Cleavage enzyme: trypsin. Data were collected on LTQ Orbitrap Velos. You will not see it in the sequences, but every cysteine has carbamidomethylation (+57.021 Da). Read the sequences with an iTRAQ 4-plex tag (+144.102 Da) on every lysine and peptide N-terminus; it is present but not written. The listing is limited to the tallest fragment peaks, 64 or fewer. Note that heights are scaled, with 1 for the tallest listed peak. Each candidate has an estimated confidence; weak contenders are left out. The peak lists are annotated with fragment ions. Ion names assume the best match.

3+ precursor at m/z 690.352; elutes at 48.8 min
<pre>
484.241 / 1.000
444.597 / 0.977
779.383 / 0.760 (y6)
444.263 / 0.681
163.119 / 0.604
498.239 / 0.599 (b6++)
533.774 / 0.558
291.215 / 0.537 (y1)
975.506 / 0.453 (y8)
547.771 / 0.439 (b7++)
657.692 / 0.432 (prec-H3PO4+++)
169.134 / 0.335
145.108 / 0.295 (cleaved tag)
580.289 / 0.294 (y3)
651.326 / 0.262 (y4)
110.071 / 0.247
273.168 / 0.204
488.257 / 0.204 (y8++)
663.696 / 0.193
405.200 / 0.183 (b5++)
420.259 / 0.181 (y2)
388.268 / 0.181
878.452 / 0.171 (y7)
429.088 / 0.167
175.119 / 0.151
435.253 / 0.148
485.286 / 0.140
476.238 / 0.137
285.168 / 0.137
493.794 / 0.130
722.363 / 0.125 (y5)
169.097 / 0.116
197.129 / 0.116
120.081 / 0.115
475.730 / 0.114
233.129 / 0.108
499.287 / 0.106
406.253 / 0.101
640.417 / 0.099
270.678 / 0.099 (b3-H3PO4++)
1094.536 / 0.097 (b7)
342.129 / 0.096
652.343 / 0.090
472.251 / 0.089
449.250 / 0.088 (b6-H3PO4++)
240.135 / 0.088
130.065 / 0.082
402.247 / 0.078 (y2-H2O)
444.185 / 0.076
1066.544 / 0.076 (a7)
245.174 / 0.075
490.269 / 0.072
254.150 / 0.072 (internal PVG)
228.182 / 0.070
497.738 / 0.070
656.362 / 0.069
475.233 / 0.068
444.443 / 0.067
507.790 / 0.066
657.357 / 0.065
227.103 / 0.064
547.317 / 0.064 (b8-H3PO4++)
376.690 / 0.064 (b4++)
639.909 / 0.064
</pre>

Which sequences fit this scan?
RRT[Phospho]NGWVPVGAACEK
Reliability: 99%

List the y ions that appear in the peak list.
y1, y2, y3, y4, y5, y6, y7 and y8.

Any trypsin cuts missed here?
The sequence shows 2: after R1 and R2.

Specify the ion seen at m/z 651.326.
m/z 651.326 is due to y4, that is, the last 4 residues (ACEK), charge 1+.